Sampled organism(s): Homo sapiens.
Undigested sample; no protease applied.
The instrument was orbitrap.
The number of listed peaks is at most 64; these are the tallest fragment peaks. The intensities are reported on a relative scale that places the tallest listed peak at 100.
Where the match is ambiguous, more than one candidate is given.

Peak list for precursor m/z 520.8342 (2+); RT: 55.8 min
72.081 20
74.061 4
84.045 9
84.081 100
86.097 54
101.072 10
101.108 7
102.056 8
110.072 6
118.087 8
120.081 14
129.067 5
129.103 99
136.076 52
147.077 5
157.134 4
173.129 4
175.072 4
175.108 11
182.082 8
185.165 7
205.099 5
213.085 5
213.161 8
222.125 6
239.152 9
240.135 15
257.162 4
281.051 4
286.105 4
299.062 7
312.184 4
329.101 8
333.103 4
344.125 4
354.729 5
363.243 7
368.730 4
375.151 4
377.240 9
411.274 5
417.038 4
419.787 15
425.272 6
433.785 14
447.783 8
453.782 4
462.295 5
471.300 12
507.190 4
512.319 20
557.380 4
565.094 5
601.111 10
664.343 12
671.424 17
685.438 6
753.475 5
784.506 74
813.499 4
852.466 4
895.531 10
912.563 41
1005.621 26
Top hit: KQLNRLLGV - confident, 99%
Modified residues: none
Elemental formula: C46H85N15O12
Calculated monoisotopic mass: 1039.6502 Da
Matched intensity: 52%
Source protein: Testis-expressed protein 10 (TEX10, Q9NXF1)
Neutral mass: 1039.654 Da
Order not fixed by the main ion series: R5-L6
Marked peaks: immonium V = 72.081, immonium Q-NH3 = 84.045, immonium K-NH3 = 84.081, immonium L/I = 86.097, immonium Q = 101.072, a1 = 101.108, y1 = 118.087, y2 = 175.108, b2-H2O = 239.152, b2-NH3 = 240.135, b2 = 257.162, b5-NH3++ = 312.184, b6-NH3++ = 368.730, b6++ = 377.240, b7-NH3++ = 425.272, b7++ = 433.785, b8-NH3++ = 453.782, b8++ = 462.295, p-NH3++ = 512.319, y5 = 557.380, y6 = 671.424, b6 = 753.475, y7 = 784.506, y8 = 912.563